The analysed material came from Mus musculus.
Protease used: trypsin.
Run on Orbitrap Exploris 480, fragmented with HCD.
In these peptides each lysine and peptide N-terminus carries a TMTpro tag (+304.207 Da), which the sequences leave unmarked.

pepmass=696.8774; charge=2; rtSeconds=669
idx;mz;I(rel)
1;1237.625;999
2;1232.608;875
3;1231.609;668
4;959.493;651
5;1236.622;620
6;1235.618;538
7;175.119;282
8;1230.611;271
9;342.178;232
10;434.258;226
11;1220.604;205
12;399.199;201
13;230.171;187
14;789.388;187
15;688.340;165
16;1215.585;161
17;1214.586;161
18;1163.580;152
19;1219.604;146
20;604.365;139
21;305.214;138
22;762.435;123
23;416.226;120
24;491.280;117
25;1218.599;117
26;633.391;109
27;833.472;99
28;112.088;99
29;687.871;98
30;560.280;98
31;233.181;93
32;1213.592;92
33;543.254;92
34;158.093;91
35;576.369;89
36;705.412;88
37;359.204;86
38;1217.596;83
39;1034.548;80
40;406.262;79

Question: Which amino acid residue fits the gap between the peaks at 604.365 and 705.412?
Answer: A gap of 101.047 fits threonine (T), residue mass 101.048.

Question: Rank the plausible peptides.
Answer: EGLTGAGSGPSR 99%

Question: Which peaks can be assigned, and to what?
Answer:
y11	959.493
y1	175.119
y3-NH3	342.178
b1	434.258
y4-NH3	399.199
y9	789.388
y8	688.340
b3	604.365
cleaved tag	305.214
b5	762.435
y4	416.226
b2	491.280
b6	833.472
R-NH3 immonium	112.088
precursor-H2O^2	687.871
y6	560.280
y6-NH3	543.254
y1-NH3	158.093
a3	576.369
b4	705.412
y3	359.204
b9	1034.548
a1	406.262

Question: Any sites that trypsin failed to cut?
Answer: No, none.